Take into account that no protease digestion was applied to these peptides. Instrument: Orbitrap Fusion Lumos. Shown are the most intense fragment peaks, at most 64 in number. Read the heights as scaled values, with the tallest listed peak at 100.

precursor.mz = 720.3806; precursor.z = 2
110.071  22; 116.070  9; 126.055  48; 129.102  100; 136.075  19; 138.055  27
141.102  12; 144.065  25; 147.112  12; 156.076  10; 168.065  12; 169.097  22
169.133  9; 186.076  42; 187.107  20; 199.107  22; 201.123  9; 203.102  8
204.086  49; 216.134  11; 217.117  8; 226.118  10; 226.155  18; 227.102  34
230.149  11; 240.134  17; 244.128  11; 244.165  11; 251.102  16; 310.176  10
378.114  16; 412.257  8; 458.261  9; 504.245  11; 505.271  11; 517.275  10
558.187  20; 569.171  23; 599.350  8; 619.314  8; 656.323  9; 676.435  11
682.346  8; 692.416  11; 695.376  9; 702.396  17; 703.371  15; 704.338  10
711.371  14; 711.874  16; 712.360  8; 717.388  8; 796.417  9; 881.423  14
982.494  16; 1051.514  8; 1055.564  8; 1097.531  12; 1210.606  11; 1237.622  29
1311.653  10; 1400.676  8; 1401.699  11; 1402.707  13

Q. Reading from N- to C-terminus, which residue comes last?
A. Lysine, K.

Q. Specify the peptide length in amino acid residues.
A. A total of 12 residues.

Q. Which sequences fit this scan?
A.
* KTLDWTGKEAYK - 0.99

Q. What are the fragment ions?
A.
129.10 → y1-H2O
136.08 → Imm-Y
147.11 → y1
230.15 → b2
310.18 → y2
458.26 → b4
656.32 → y11++
695.38 → y6
711.37 → precursor-H2O++
711.87 → precursor-NH3++
796.42 → y7
982.49 → y8
1097.53 → y9
1210.61 → y10
1311.65 → y11

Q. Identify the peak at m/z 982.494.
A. For m/z 982.494, the assignment is y8: the last 8 residues (WTGKEAYK), charge 1+.